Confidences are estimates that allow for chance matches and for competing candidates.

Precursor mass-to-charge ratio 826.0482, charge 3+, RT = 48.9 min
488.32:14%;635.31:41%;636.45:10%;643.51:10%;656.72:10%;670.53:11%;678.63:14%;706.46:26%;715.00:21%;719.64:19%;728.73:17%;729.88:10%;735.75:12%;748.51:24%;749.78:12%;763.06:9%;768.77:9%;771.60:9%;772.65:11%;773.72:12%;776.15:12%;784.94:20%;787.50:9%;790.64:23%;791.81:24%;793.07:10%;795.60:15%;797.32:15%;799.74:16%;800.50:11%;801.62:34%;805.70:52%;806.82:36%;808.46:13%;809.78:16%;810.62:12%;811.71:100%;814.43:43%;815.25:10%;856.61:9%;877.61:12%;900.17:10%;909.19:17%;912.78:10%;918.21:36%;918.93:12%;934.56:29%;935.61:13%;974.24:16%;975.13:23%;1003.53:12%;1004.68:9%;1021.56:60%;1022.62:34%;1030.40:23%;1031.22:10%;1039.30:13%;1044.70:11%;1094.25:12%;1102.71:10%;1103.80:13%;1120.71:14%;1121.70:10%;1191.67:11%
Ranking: none found
Neutral mass: 2475.123 Da

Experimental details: Biological source: Homo sapiens. The sample: strain: HEK293 (protein source); material: recombinant deubiquitinated TOP2B protein, gel band; method: nano C18 LC-MS/MS, LTQ-Orbitrap Velos Pro, CID top-10. The protein sample was treated with trypsin for digestion. Method used for fragmentation: CID. Fragment m/z values are accurate only to about 0.5.